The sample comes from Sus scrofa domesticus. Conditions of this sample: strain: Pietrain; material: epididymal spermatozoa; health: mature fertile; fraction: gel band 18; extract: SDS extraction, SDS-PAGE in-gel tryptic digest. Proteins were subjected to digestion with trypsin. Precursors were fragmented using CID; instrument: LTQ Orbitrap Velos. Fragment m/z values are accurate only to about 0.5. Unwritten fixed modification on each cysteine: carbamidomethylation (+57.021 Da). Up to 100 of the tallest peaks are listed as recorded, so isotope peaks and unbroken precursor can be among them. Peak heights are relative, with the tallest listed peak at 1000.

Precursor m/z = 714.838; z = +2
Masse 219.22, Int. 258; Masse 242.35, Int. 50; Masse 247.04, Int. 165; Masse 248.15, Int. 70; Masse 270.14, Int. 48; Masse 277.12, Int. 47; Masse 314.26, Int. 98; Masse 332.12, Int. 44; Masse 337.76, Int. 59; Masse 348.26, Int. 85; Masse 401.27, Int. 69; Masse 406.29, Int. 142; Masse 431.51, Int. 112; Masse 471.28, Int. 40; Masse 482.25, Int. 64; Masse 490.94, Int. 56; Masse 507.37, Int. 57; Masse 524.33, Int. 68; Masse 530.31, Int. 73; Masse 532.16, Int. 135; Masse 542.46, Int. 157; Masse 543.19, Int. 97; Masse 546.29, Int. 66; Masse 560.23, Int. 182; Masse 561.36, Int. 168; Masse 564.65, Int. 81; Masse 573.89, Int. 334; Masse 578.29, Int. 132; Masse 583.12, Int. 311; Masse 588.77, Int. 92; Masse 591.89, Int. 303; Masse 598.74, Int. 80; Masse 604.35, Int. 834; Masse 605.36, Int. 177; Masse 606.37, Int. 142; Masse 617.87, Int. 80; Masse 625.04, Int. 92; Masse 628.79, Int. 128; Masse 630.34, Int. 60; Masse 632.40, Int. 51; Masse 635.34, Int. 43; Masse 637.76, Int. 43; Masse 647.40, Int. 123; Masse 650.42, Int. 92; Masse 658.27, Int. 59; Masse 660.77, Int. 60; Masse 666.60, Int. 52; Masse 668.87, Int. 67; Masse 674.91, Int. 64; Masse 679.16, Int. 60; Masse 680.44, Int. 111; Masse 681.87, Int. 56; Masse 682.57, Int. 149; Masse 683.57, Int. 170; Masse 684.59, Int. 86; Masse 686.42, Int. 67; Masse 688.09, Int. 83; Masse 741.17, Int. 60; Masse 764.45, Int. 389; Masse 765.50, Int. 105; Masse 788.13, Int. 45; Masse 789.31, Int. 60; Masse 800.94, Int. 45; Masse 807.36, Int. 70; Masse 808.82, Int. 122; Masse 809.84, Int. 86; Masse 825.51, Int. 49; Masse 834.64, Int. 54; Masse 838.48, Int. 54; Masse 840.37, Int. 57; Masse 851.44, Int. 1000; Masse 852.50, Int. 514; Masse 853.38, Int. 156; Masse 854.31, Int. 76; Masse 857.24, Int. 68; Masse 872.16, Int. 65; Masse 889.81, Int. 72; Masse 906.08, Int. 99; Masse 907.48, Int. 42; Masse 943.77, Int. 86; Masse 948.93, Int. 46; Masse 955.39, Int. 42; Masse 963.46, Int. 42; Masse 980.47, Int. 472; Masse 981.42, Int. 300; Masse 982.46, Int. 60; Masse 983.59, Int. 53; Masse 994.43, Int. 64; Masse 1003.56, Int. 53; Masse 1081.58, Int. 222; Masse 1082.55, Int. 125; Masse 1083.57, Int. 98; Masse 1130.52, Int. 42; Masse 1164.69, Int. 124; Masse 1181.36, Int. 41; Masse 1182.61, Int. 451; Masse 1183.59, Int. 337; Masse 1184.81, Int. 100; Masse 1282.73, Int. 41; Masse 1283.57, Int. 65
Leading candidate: FVTTESCPTSATK
Est. probability: 0.99
Other contenders: -
Formula: C60H97N15O23S; Theoretical neutral mass: 1427.6602 Da; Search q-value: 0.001; Neutral mass: 1427.661 Da; Cleavage: one end was not made by the enzyme; Order not shown by the fragments: F1-V2, S10-T12
Matched peaks: a2 219.22; b3 348.26; y4 406.29; y5 507.37; b5-H2O 560.23; b5 578.29; y11^2 591.89; y6 604.35; y6 13C 605.36; b6-H2O 647.40; y7 764.45; y7 13C 765.50; b7-H2O 807.36; b7 825.51; y8 851.44; y8 13C 852.50; y9-NH3 963.46; y9 980.47; y9 13C 981.42; y10 1081.58; y10 13C 1082.55; y11 1182.61; y11 13C 1183.59; b12 1282.73